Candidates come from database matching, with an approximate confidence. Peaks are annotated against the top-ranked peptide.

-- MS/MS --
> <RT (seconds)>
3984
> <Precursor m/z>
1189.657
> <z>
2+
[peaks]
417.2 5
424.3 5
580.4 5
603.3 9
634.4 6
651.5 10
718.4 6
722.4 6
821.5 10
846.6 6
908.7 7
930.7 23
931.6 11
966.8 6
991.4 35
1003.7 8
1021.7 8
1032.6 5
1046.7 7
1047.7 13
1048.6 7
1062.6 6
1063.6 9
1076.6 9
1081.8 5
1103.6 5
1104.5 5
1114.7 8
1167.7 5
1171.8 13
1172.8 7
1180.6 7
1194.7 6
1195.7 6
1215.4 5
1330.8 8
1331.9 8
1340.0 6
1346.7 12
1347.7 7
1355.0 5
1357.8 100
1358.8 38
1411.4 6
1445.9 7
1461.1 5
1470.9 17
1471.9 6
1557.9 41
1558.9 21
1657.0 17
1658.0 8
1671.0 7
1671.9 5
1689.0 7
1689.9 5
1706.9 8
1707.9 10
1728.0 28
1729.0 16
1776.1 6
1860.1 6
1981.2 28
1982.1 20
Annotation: 603.3 is y5, 718.4 is y6, 846.6 is y7, 1076.6 is y9, 1357.8 is y12, 1470.9 is y13, 1557.9 is y14, 1657.0 is y15, 1728.0 is y16, 1981.2 is y19, 991.4 is y19^2+, 1047.7 is y20^2+, 651.5 is b7, 722.4 is b8, 821.5 is b9, 908.7 is b10, 1021.7 is b11, 1776.1 is b18, 634.4 is b7-17, 1003.7 is b11-18, 1171.8 is b13-18, 1358.8 is y12 13C, 1471.9 is y13 13C, 1558.9 is y14 13C, 1658.0 is y15 13C, 1729.0 is y16 13C, 1982.1 is y19 13C
Peptide: GINLPGVAVSIPALTEKDEADLR
Match confidence: almost certain
PTMs: none
Chemical formula: C104H176N28O35
Theoretical neutral mass: 2377.2853 Da
Explained intensity: 65%
Observed mass: 2377.299 Da

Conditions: The sample analysed here came from Cutibacterium granulosum DSM 20700. Proteins were cut into peptides with trypsin. The measurements used Orbitrap Fusion Lumos as the mass spectrometer and CID for fragmentation. Fragment masses are of low resolution, good to about 0.5 m/z.